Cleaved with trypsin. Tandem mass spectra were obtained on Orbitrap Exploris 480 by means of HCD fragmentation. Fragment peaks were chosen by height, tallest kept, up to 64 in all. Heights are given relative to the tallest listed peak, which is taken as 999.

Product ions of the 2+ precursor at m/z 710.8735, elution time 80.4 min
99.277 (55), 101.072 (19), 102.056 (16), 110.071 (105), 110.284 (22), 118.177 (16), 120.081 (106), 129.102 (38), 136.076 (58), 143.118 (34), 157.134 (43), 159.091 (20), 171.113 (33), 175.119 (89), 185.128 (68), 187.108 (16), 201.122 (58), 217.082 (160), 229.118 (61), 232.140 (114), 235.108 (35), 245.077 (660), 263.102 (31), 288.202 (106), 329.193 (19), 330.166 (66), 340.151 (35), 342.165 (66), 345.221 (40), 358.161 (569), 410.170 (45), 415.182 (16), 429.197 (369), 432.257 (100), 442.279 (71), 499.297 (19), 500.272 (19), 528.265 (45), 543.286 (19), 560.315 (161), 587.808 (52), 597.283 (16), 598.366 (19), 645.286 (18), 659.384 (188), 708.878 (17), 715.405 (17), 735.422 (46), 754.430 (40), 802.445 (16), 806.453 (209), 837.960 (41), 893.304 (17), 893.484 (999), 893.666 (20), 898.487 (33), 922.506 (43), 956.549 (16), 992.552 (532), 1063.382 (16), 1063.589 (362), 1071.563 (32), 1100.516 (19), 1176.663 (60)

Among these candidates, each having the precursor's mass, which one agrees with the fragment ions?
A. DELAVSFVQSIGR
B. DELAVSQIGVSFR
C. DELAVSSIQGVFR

DELAVSFVQSIGR, labeled A. Count the b and y ions that match: 15 for A, 10 for B and 10 for C.

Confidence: 0.99
Matched peaks: 175.119 -> y1 +R; 232.140 -> y2 +G; 345.221 -> y3 +I; 432.257 -> y4 +S; 560.315 -> y5 +Q; 659.384 -> y6 +V; 806.453 -> y7 +F; 893.484 -> y8 +S; 992.552 -> y9 +V; 1063.589 -> y10 +A; 1176.663 -> y11 +L; 245.077 -> b2 +DE; 358.161 -> b3 +L; 429.197 -> b4 +A; 528.265 -> b5 +V; 543.286 -> y5-NH3; 340.151 -> b3-H2O; 597.283 -> b6-H2O; 217.082 -> a2; 330.166 -> a3; 500.272 -> a5; 143.118 -> int. AV-CO; 157.134 -> int. LA-CO; 171.113 -> int. AV; 185.128 -> int. LA; 187.108 -> int. VS; 201.122 -> int. SI; 235.108 -> int. SF; 101.072 -> imm(Q); 102.056 -> imm(E); 120.081 -> imm(F)